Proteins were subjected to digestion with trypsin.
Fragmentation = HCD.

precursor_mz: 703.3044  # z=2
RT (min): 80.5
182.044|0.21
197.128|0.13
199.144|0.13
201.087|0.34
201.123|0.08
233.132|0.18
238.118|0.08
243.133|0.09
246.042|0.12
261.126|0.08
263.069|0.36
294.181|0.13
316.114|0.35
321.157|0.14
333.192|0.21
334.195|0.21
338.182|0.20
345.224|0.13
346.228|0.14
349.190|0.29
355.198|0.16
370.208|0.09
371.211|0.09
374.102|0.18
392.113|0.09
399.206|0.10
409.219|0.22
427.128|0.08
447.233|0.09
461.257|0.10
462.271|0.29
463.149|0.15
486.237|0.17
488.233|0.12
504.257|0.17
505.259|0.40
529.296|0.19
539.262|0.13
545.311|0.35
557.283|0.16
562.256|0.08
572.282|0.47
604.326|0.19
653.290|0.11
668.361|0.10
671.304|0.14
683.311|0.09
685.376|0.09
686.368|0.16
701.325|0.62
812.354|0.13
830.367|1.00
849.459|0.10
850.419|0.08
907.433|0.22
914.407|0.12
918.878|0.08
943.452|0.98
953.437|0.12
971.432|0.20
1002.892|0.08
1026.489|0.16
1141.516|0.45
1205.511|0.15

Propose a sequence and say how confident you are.
1. AEDM[Oxidation]LEEYAYR: 90%

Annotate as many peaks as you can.
338.182 y2
409.219 y3
572.282 y4
701.325 y5
830.367 y6
943.452 y7
1205.511 y9
201.087 b2
316.114 b3
463.149 b4
321.157 y2-NH3
683.311 y5-H2O
812.354 y6-H2O
1026.489 y8-CH4SO
1141.516 y9-CH4SO
671.304 precursor-CH4SO++
374.102 int EDM[Oxidation]-H2O
392.113 int EDM[Oxidation]